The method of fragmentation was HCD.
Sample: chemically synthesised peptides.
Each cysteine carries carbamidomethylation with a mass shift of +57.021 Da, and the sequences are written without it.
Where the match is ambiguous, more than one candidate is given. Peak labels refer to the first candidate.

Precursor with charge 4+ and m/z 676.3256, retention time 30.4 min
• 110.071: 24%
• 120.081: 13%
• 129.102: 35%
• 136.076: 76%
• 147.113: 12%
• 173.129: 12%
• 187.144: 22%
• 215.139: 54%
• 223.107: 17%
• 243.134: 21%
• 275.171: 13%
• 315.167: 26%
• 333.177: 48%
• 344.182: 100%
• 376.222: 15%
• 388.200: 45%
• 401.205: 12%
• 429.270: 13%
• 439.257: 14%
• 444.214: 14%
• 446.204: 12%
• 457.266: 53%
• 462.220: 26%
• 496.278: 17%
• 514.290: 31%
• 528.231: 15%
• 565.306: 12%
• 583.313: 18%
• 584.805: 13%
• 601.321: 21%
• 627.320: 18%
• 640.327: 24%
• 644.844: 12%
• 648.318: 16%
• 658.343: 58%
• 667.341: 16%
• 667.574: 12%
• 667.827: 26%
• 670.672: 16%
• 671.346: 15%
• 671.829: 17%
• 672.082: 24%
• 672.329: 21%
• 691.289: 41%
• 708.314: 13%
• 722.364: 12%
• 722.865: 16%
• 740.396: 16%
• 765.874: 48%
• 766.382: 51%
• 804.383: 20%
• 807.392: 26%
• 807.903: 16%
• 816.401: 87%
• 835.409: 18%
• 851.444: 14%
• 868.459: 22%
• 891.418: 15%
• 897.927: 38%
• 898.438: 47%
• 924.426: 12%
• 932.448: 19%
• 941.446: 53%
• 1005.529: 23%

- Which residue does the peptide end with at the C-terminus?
  Lysine, written K.

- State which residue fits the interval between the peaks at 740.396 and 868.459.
  They sit 128.063 apart, and that matches glutamine (Q) (residue mass 128.059).

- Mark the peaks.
  816.40 [y14++], 136.08 [Imm-Y], 941.45 [y16++], 766.38 [y13++ 13C], 765.87 [y13++], 691.29 [b6-NH3+], 897.93 [y15++], 129.10 [y1-H2O+], 807.39 [y14-H2O++], 110.07 [Imm-H], 672.08 [parent-H2O++++ 13C], 1005.53 [y9+], 868.46 [y8+], 672.33 [parent-H2O++++ 13C2], 804.38 [b7-NH3+], 932.45 [y16-H2O++], 627.32 [y6+], 671.83 [parent-H2O++++], 740.40 [y7+], 722.87 [y12++ 13C], 376.22 [y4+], 891.42 [b8-NH3+], 528.23 [b5-NH3+], 851.44 [y8-NH3+], 120.08 [Imm-F], 275.17 [y3+], 584.81 [y10++], 708.31 [b6+], 147.11 [y1+], 722.36 [y12++], 446.20 [b8-NH3++]

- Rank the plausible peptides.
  {"QCGKAYISYTSFQYHQLNHTGAK": "firm, 99%"}